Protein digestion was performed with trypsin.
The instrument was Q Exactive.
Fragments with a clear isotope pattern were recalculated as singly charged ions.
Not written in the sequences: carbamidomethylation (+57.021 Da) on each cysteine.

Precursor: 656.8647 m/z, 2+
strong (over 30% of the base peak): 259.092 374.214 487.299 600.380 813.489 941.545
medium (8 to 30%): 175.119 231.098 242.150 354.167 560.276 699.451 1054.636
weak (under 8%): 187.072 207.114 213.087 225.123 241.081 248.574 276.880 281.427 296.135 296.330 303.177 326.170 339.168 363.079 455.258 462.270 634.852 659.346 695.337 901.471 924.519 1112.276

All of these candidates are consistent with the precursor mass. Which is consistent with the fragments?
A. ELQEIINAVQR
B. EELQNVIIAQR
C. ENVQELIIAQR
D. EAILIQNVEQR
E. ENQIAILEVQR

Chosen: B (EELQNVIIAQR). The counts of b and y ions that match are 3 for A, 10 for B, 5 for C, 2 for D and 2 for E.

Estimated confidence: 99%
Peak assignments:
175.119	y(1)
303.177	y(2)
374.214	y(3)
487.299	y(4)
600.380	y(5)
699.451	y(6)
813.489	y(7)
941.545	y(8)
1054.636	y(9)
259.092	b(2)
924.519	y(8)-NH3
241.081	b(2)-H2O
354.167	b(3)-H2O
695.337	b(6)-H2O
231.098	a(2)
242.150	internal LQ
455.258	internal LQNV